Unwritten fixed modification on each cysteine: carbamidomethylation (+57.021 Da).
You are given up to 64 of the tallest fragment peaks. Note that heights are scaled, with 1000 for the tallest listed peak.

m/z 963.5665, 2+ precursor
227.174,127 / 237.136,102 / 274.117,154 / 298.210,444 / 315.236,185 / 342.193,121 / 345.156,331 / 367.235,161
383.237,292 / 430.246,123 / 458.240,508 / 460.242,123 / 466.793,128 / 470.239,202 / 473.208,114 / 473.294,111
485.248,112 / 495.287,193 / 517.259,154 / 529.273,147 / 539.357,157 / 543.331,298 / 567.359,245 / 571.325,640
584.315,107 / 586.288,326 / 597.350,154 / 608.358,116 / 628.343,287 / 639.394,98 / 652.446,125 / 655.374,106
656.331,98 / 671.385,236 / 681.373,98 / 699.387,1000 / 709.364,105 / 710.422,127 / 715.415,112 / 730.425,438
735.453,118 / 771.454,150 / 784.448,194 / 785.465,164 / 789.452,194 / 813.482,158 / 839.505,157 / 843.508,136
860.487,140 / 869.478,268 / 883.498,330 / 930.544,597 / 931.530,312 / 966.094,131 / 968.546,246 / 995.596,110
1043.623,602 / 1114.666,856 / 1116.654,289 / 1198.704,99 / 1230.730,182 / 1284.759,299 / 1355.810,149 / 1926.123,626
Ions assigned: y3 at 383.237 | y5 at 567.359 | y6 at 730.425 | y7 at 843.508 | y8 at 930.544 | y9 at 1043.623 | y10 at 1114.666 | y12 at 1284.759 | y13 at 1355.810 | b3 at 298.210 | b4 at 458.240 | b5 at 571.325 | b7 at 699.387 | b9 at 883.498 | b7-H2O at 681.373 | a4 at 430.246 | a5 at 543.331 | a7 at 671.385 | precursor at 1926.123 | int(HV) at 237.136 | int(ALC) at 345.156 | int(YALH) at 485.248
Proposed sequence: LALCLAGLALSLYALHVK
P(correct): 98%
Chemical formula: C90H152N22O22S
Mass error: +0.6 ppm
Share of listed intensity explained: 56%
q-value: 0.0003
From protein: Vitamin K epoxide reductase complex subunit 1 (Vkorc1, Q9CRC0)
Residues: 13-30
Taxon: Mus musculus
Precursor neutral mass: 1925.118 Da
Order not fixed by the main ion series: L1-L3, A14-L15, H16-K18

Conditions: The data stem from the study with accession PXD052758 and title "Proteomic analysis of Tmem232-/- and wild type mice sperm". In terms of species, the sample is from Mus musculus. Conditions of this sample: material: sperm from caudal epididymis; time: 8 weeks old; multiplexed genotypes: Tmem232 knockout and wild type. Digest: trypsin. The experiment used timsTOF Pro as its mass spectrometer. The peak lists were processed by MaxQuant, which moves fragments of known charge to their 1+ m/z.